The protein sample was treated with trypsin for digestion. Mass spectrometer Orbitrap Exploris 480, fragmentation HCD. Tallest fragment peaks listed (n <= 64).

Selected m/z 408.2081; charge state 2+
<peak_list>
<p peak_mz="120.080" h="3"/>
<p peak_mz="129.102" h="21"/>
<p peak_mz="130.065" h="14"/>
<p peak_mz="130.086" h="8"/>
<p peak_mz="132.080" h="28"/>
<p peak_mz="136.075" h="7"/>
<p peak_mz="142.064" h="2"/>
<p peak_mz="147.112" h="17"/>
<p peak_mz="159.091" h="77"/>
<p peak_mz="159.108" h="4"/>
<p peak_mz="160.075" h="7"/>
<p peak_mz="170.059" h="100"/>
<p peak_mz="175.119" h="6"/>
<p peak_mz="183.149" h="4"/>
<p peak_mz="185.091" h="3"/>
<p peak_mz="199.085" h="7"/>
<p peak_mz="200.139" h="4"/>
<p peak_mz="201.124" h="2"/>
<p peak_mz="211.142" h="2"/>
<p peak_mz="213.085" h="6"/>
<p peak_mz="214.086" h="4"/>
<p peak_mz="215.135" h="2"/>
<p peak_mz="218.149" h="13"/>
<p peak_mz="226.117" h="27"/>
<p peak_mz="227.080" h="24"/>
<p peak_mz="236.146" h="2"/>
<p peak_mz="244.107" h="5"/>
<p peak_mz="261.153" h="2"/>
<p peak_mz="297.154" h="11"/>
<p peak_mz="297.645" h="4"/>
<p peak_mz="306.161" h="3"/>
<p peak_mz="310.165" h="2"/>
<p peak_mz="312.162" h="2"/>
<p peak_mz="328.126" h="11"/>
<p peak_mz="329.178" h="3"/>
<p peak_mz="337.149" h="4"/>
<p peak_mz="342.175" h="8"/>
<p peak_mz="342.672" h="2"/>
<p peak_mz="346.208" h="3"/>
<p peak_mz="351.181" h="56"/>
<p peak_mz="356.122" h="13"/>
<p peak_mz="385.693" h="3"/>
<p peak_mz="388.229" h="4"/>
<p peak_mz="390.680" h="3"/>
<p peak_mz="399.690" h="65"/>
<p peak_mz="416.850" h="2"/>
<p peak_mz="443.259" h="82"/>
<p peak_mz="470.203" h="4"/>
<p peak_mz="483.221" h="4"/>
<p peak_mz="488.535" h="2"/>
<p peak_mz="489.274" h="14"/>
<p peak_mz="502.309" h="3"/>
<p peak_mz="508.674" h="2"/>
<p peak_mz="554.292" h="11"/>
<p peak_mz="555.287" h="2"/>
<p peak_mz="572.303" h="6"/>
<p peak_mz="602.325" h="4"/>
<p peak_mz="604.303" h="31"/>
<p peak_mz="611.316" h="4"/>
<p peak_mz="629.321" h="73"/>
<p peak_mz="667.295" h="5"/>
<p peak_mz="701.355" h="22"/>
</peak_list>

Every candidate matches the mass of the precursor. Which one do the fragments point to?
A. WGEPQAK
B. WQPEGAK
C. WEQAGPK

Option: A; peptide: WGEPQAK. Per candidate, the matched b and y ions number 8 for A, 3 for B and 2 for C.

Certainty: 90%
Fragment ions: y1 at 147.112 | y2 at 218.149 | y3 at 346.208 | y4 at 443.259 | y5 at 572.303 | y6 at 629.321 | b2 at 244.107 | b4 at 470.203 | y1-H2O at 129.102 | y1-NH3 at 130.086 | y2-H2O at 200.139 | y2-NH3 at 201.124 | y3-NH3 at 329.178 | y5-H2O at 554.292 | y6-H2O at 611.316 | y6-H2O++ at 306.161 | parent-NH3++ at 399.690 | internal PQ at 226.117 | internal PQA at 297.154 | immonium W at 159.091